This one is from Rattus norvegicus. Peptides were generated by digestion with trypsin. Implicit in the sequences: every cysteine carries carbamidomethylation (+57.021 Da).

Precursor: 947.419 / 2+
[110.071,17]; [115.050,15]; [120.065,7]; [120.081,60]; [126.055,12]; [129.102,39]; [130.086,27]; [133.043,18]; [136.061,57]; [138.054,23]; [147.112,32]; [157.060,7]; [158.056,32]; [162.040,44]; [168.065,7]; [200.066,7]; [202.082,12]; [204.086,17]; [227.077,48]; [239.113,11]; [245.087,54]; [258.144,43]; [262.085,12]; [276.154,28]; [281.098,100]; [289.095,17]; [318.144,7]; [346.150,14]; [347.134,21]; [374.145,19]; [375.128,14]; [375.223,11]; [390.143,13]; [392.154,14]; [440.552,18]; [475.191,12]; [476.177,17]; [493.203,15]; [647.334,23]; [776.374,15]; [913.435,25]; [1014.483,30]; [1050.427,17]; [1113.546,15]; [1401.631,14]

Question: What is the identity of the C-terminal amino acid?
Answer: K = lysine.

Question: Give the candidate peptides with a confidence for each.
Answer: [Carbamyl]-NSFTCQVTHEGNTVEK
P(correct): 0.90

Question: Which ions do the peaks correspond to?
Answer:
110.07: imm(H)
120.08: imm(F)
129.10: y1-H2O
130.09: y1-NH3
133.04: imm(C(cam))
147.11: y1
158.06: b1
227.08: b2-H2O
239.11: int. TH
245.09: b2
258.14: y2-H2O
262.09: int. TC
276.15: y2
289.10: int. CQ
374.15: b3-H2O
375.13: b3-NH3
375.22: y3
390.14: int. TCQ
392.15: b3
475.19: b4-H2O
476.18: b4-NH3
493.20: b4
647.33: y6
776.37: y7
913.44: y8
1014.48: y9
1113.55: y10
1401.63: y12

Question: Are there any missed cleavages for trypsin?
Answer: There are none.

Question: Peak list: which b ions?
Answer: b1, b2, b3 and b4.

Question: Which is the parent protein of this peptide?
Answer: Ig lambda-2 chain C region (P20767), residues 81 to 96; the same sequence is also encoded elsewhere (other genes: 1).